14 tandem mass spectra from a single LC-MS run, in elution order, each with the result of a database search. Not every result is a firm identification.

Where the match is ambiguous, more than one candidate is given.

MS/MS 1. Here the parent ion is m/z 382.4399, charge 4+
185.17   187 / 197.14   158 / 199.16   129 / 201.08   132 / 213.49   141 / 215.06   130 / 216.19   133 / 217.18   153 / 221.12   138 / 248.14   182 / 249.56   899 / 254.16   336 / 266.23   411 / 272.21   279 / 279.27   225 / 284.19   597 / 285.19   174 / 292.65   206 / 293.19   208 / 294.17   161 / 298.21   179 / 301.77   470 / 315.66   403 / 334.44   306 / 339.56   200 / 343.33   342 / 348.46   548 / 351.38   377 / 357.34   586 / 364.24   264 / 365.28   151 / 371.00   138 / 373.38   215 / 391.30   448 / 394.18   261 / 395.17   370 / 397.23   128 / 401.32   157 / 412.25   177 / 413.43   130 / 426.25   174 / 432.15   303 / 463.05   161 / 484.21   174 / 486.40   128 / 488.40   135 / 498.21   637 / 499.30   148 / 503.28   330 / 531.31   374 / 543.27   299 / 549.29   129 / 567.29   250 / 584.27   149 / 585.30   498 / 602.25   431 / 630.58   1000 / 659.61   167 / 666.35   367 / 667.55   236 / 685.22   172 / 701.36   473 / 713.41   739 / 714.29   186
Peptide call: PREDSQLASMQHK [firm]
Monoisotopic mass: 1525.7307 Da | Precursor mass error: -0.2 ppm | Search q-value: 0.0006 | Precursor neutral mass: 1525.730 Da
Annotation: 254.16 -> b2, 266.23 -> y2-H2O, 272.21 -> y4^2+ or y7^3+, 284.19 -> y2, 293.19 -> b5^2+, 351.38 -> y6^2+, 357.34 -> b6^2+, 412.25 -> y3, 498.21 -> b4, 499.30 -> b4 isotope, 543.27 -> y4, 567.29 -> b5-H2O, 585.30 -> b5, 701.36 -> y6, 713.41 -> b6, 714.29 -> b6 isotope

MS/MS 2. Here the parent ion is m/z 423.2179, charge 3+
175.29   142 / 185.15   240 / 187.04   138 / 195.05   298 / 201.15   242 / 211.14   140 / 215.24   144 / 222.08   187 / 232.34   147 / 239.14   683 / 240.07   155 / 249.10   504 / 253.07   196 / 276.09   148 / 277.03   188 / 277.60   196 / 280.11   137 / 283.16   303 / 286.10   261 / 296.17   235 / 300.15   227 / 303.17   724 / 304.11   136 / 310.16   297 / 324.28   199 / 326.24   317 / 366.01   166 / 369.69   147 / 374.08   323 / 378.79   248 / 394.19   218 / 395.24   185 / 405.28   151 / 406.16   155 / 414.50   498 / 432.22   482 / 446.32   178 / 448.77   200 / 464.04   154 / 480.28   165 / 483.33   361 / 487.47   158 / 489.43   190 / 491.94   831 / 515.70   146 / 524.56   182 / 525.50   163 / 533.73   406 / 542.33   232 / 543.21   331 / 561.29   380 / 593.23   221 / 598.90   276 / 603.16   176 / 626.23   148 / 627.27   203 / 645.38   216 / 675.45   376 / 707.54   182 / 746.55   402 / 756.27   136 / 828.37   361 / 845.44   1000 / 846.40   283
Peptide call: ALTHGLNEEQR [firm]
Monoisotopic mass: 1266.6317 Da | Precursor mass error: +0.2 ppm | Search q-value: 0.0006 | Precursor neutral mass: 1266.632 Da | Peptide ends: one end was not made by the enzyme
Annotation: 175.29 -> y1, 185.15 -> b2, 303.17 -> y2, 405.28 -> b4-H2O, 432.22 -> y3, 480.28 -> b5, 483.33 -> b9^2+, 491.94 -> y8^2+, 542.33 -> y9^2+, 561.29 -> y4, 598.90 -> y10^2+, 675.45 -> y5, 845.44 -> y7, 846.40 -> y7 isotope

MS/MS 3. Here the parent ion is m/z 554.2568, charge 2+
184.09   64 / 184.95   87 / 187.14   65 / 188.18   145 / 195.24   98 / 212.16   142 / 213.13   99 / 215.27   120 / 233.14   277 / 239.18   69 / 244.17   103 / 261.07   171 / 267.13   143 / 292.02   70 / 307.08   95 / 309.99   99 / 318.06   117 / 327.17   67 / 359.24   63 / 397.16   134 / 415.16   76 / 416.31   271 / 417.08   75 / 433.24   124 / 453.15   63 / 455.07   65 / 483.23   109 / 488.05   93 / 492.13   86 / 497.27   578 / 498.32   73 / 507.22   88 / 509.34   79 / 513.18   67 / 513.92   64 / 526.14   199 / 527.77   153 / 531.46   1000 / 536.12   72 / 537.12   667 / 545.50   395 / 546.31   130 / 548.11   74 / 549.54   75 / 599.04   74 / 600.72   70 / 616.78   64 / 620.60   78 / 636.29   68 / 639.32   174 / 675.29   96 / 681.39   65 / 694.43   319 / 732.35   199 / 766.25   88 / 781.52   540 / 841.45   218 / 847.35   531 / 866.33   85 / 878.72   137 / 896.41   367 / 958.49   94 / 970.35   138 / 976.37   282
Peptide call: NPDSYN(deam)GAIR [firm]
Monoisotopic mass: 1106.4993 Da | Precursor mass error: -0.2 ppm | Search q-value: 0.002 | Precursor neutral mass: 1106.499 Da
Annotation: 184.09 -> a2, 212.16 -> b2, 327.17 -> b3, 359.24 -> y3, 397.16 -> b4-NH3, 416.31 -> y4, 497.27 -> y9^2+, 531.46 -> y5, 545.50 -> prec-H2O^2+, 675.29 -> b6-NH3, 694.43 -> y6, 732.35 -> b7-NH3, 781.52 -> y7, 896.41 -> y8

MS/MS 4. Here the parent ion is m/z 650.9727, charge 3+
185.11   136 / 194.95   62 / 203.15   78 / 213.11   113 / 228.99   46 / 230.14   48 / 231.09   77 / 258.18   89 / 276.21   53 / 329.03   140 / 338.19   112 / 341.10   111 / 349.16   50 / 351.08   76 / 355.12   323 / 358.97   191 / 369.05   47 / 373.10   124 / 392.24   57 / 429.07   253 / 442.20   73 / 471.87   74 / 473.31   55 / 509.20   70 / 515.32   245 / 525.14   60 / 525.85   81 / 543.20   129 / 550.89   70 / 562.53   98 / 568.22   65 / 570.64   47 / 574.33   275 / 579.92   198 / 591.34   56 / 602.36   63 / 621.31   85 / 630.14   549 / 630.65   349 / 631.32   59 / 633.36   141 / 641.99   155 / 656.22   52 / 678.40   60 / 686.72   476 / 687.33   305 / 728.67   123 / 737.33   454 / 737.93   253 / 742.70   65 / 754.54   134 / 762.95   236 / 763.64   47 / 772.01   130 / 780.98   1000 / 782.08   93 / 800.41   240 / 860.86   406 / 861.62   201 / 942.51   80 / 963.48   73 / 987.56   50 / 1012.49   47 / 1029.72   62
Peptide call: ETC(cam)STLTESPRN(deam)GLQEK [good]
Monoisotopic mass: 1949.9000 Da | Precursor mass error: -1.9 ppm | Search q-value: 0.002 | Precursor neutral mass: 1949.896 Da
Annotation: 203.15 -> a2, 213.11 -> b2-H2O, 231.09 -> b2, 258.18 -> y2-H2O, 276.21 -> y2, 373.10 -> b3-H2O, 471.87 -> y8^2+, 515.32 -> y9^2+, 574.33 -> y5, 579.92 -> y10^2+, 621.31 -> y11-H2O^2+, 630.14 -> y11^2+, 686.72 -> y12^2+, 737.33 -> y13^2+, 772.01 -> y14-H2O^2+, 780.98 -> y14^2+, 860.86 -> y15^2+, 942.51 -> y8, 1029.72 -> y9

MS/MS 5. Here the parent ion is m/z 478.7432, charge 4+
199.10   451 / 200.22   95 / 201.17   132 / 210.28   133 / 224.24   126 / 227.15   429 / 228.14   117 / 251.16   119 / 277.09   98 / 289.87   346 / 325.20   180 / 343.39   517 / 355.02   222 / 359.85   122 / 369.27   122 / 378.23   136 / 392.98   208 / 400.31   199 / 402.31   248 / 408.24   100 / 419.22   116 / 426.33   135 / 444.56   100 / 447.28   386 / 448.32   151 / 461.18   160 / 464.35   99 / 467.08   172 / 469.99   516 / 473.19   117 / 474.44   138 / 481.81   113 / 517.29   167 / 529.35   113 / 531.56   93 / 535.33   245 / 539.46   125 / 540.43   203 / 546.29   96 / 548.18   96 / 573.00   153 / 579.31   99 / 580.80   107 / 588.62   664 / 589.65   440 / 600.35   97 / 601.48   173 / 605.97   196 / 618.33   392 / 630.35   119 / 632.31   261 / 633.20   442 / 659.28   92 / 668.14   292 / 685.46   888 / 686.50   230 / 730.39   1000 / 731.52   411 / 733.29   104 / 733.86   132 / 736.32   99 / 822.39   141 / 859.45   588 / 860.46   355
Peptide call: PVLHMASPEQHPADLNR [firm]
Monoisotopic mass: 1910.9421 Da | Precursor mass error: +0.8 ppm | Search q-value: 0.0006 | Precursor neutral mass: 1910.944 Da
Annotation: 224.24 -> b4^2+, 289.87 -> b5^2+, 325.20 -> b6^2+, 343.39 -> y6^2+, 402.31 -> y3, 447.28 -> b4, 448.32 -> b4 isotope, 474.44 -> prec-H2O^4+, 481.81 -> b9^2+, 517.29 -> y4, 540.43 -> y9^2+, 588.62 -> y5 or y10^2+, 668.14 -> y12^2+, 685.46 -> y6, 686.50 -> y6 isotope, 736.32 -> b7, 822.39 -> y7

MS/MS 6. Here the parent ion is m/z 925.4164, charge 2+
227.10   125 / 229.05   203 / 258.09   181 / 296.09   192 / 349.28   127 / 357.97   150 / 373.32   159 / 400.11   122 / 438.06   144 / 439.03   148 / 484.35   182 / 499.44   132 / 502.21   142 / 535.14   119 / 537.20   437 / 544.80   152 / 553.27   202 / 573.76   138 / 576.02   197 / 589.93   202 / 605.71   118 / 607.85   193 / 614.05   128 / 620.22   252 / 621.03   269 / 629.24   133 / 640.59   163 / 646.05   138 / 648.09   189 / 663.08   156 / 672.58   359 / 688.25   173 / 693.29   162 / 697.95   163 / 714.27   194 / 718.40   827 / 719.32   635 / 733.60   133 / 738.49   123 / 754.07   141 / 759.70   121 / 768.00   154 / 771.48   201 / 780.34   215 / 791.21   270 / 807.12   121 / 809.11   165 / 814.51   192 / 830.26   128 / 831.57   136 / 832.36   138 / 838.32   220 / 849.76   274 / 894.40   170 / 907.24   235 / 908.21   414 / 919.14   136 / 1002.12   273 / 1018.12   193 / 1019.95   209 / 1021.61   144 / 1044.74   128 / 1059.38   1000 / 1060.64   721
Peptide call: SGLDEAGC(cam)PMLPQGSSSR as its M+1 isotope [fair]
Precursor neutral mass: 1848.818 Da (M+1 peak)
Annotation: 258.09 -> b3, 502.21 -> b5, 621.03 -> y6, 718.40 -> y7, 1018.12 -> b10, 1059.38 -> y10

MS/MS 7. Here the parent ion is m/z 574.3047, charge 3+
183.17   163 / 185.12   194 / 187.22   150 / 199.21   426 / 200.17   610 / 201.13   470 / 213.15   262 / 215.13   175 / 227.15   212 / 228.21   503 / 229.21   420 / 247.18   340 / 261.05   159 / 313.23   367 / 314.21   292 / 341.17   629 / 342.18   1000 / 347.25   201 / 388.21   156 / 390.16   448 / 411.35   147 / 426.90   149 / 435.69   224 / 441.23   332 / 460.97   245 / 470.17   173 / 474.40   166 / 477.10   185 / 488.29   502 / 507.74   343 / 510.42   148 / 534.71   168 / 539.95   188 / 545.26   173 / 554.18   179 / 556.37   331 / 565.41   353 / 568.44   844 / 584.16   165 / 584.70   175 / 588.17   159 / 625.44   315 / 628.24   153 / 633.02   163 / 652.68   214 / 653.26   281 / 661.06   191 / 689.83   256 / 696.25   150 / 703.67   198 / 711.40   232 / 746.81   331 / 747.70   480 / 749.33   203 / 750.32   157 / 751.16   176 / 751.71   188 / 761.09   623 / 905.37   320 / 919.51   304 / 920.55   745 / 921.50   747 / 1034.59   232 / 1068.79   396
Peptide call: SLDTHVTN(deam)NLHSIIR [fair]; SLDTHVTNN(deam)LHSIIR [speculative]
Precursor neutral mass: 1719.892 Da
Annotation (first sequence): 183.17 -> b2-H2O, 313.23 -> y5^2+, 390.16 -> y10^3+, 435.69 -> b8^2+ or y11^3+, 441.23 -> b12^3+, 488.29 -> y4, 507.74 -> y13^3+, 534.71 -> y9^2+, 554.18 -> b5, 568.44 -> prec-H2O^3+, 584.70 -> y10^2+, 625.44 -> y5, 653.26 -> b6 or y11^2+, 661.06 -> b12^2+, 703.67 -> y12^2+, 761.09 -> y13^2+, 1068.79 -> y9

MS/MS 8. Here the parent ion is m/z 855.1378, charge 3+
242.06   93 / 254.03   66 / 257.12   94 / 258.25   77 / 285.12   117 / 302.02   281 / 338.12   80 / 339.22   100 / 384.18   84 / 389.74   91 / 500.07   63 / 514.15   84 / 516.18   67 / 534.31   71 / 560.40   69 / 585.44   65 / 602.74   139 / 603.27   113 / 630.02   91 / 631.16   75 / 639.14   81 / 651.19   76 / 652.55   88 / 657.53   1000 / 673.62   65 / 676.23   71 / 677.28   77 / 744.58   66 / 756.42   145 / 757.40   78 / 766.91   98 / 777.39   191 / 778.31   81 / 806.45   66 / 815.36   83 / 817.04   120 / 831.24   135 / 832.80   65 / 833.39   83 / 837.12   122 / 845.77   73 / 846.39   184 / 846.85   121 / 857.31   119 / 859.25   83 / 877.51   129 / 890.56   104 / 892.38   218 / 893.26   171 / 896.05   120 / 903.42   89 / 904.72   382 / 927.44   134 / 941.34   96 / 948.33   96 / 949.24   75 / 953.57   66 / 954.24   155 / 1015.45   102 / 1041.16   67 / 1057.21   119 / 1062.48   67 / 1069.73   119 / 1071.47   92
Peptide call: PRPVSQLVAQQVTQQFVPPTQSK [firm]
Monoisotopic mass: 2562.3918 Da | Precursor mass error: -0.1 ppm | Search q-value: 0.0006 | Precursor neutral mass: 2562.392 Da
Annotation: 254.03 -> b2, 389.74 -> b7^2+, 516.18 -> y9^2+, 560.40 -> y5, 602.74 -> b11^2+, 652.55 -> b12^2+, 657.53 -> y6, 744.58 -> y13^2+, 756.42 -> y7, 757.40 -> y7 isotope, 766.91 -> b14^2+, 831.24 -> b15^2+, 877.51 -> b8, 903.42 -> y8, 904.72 -> b16^2+, 954.24 -> b17^2+

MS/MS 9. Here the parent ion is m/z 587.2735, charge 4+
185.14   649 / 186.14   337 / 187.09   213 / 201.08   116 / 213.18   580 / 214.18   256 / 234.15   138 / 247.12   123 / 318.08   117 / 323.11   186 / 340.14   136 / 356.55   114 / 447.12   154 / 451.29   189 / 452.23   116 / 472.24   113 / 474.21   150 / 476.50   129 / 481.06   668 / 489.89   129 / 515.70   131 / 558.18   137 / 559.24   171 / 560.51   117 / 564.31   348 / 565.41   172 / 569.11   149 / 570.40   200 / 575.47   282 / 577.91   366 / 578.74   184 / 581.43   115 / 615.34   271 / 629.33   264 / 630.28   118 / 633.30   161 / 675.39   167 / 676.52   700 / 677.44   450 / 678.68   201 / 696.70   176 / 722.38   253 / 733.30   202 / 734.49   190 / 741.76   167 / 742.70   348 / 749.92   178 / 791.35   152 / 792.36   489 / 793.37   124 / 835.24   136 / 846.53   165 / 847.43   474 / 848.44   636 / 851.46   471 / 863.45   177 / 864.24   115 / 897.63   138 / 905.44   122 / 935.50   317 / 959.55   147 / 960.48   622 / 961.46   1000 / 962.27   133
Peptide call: AEHILLWMSDDEIYANC(cam)HK as its M+1 isotope [firm]
Monoisotopic mass: 2344.0616 Da | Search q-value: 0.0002 | Precursor neutral mass: 2345.065 Da (M+1 peak)
Annotation: 201.08 -> b2, 451.29 -> b4, 558.18 -> y4, 564.31 -> b5, 565.41 -> b5 isotope, 575.47 -> y9^2+, 629.33 -> y5, 630.28 -> y5 isotope, 676.52 -> y11^2+, 741.76 -> y12^2+, 792.36 -> y6, 793.37 -> y6 isotope, 835.24 -> y13^2+, 863.45 -> b7, 905.44 -> y7

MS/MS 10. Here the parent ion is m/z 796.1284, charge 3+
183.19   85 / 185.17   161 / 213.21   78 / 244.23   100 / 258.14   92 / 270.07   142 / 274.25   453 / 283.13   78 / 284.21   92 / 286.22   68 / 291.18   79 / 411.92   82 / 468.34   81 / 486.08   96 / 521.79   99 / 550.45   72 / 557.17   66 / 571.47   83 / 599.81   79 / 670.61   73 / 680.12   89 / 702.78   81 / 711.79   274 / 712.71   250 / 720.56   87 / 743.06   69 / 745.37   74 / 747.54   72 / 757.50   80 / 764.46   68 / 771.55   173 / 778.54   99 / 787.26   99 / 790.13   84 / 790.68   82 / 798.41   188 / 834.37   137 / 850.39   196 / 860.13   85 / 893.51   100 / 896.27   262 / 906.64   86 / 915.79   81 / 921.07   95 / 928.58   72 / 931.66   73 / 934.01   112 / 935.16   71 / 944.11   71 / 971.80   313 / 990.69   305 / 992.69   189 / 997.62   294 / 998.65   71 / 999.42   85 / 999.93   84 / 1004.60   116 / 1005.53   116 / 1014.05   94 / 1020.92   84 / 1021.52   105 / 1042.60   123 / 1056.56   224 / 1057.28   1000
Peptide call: RVVLPTRPAPPTVEQILEDVR as its M+1 isotope [speculative]
Precursor neutral mass: 2385.363 Da (M+1 peak)
Annotation: 274.25 -> y2, 283.13 -> b5^2+, 411.92 -> b7^2+, 468.34 -> b4, 757.50 -> b14^2+, 790.13 -> prec-H2O^3+, 990.69 -> b9, 999.42 -> b18^2+, 1056.56 -> b19^2+ or y19-H2O^2+

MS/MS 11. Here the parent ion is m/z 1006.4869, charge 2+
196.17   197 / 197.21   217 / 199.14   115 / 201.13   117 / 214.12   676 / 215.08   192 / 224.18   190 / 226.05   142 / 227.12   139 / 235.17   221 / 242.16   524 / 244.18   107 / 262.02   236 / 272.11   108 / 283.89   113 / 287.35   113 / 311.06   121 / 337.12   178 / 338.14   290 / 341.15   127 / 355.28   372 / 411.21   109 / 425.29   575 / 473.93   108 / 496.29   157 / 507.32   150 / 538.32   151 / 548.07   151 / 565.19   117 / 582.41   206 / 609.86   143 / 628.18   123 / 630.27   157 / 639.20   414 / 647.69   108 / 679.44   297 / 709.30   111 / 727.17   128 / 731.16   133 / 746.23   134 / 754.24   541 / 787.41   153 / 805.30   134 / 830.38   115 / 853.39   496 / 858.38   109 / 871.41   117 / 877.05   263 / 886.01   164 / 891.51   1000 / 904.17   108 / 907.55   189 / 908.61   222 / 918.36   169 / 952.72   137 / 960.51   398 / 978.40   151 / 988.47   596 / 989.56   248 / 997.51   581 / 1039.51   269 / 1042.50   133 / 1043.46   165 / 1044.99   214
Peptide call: QLLGTSEEDSVVDTIYDK [firm]
Monoisotopic mass: 2010.9633 Da | Precursor mass error: -2.0 ppm | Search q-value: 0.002 | Precursor neutral mass: 2010.959 Da | Peptide ends: one end was not made by the enzyme
Annotation: 214.12 -> a2, 224.18 -> b2-H2O, 242.16 -> b2, 262.02 -> y2, 337.12 -> b3-H2O, 338.14 -> b3-NH3, 355.28 -> b3, 425.29 -> y3, 496.29 -> b5-NH3, 538.32 -> y4, 582.41 -> b6-H2O, 639.20 -> y5, 754.24 -> y6, 830.38 -> a8, 853.39 -> y7, 858.38 -> b8, 886.01 -> y16^2+, 997.51 -> prec-H2O^2+, 1039.51 -> y9, 1042.50 -> b10-H2O, 1043.46 -> b10-NH3

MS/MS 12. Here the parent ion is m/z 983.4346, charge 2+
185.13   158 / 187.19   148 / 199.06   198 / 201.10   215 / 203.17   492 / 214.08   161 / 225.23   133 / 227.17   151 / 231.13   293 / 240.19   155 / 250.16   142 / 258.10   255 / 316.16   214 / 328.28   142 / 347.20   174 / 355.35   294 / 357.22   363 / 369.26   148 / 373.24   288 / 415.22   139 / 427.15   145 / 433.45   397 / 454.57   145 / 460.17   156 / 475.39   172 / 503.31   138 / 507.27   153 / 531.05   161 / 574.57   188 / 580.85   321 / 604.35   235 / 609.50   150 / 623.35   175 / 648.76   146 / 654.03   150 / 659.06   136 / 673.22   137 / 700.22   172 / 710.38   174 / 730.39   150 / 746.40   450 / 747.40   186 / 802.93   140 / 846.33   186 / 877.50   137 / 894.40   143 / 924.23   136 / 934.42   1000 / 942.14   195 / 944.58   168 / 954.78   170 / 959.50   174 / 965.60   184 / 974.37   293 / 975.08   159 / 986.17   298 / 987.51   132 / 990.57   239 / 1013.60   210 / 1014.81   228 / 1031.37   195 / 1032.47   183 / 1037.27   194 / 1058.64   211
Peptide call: MVSDIN(deam)NAWGC(cam)LEQAEK [tentative]; MVSDINN(deam)AWGC(cam)LEQAEK [tentative]
Precursor neutral mass: 1964.855 Da
Annotation (first sequence): 203.17 -> a2, 231.13 -> b2, 347.20 -> y3, 415.22 -> b4-H2O, 475.39 -> y4, 604.35 -> y5, 846.33 -> b8, 877.50 -> y7, 934.42 -> y8, 974.37 -> prec-H2O^2+

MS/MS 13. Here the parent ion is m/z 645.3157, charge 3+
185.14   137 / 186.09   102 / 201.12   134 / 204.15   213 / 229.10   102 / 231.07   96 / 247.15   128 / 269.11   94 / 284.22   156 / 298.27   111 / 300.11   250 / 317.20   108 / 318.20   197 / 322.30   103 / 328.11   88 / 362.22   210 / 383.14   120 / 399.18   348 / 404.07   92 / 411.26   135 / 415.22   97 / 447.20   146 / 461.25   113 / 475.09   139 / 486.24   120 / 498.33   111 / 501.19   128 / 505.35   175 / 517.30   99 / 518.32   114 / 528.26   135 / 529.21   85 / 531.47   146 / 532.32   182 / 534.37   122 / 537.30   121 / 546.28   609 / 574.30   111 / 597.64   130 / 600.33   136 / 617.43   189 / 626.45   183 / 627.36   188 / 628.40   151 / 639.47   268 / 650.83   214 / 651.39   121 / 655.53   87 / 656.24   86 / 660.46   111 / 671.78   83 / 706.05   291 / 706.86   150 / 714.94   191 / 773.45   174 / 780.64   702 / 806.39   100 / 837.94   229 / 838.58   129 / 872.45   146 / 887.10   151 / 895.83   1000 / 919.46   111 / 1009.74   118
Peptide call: GSN(deam)DMQYQHVIETLIGK [firm]
Monoisotopic mass: 1932.9251 Da | Precursor mass error: +0.1 ppm | Precursor neutral mass: 1932.925 Da
Annotation: 204.15 -> y2, 317.20 -> y3, 399.18 -> b7^2+, 505.35 -> y9^2+, 531.47 -> y5, 639.47 -> prec-H2O^3+, 650.83 -> y11^2+, 660.46 -> y6, 714.94 -> y12^2+, 773.45 -> y7, 780.64 -> y13^2+, 837.94 -> y14^2+, 872.45 -> y8, 895.83 -> y15^2+, 1009.74 -> y9

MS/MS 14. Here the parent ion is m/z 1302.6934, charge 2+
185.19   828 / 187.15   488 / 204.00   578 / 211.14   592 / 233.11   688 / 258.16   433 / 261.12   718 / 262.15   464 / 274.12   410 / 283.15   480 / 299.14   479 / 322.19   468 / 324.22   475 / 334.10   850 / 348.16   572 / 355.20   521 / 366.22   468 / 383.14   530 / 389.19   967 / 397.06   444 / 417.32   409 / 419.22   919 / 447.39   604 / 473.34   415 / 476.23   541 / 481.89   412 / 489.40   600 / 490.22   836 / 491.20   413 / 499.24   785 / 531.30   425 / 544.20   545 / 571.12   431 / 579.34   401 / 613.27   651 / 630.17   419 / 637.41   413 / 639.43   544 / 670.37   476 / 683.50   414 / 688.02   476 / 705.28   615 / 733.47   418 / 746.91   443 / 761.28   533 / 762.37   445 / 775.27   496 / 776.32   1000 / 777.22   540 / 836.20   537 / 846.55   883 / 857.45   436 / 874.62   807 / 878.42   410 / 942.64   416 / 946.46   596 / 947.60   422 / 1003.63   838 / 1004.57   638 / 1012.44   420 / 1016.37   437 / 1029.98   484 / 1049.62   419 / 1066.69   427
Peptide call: LAYVAAGDLAPIN(deam)AFIGGLAAQEVMK [tentative]
Precursor neutral mass: 2603.372 Da
Annotation: 185.19 -> b2, 348.16 -> b3, 447.39 -> b4, 705.28 -> y6, 761.28 -> b8, 776.32 -> y7, 777.22 -> y7 isotope, 874.62 -> b9, 946.46 -> y9, 947.60 -> y9 isotope, 1003.63 -> y10, 1004.57 -> y10 isotope

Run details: Taxon: Mus musculus. Recorded for this sample: material: oncogene-expressing (E1A, HRas G12V) mouse embryonic fibroblasts; genotype: Rnf144b knockdown (shRNA); medium: DMEM with 10% FBS. Proteolysis: trypsin. Recorded with HCD fragmentation (instrument: Orbitrap Eclipse). Low-resolution MS/MS; allow 0.5 m/z on fragment masses.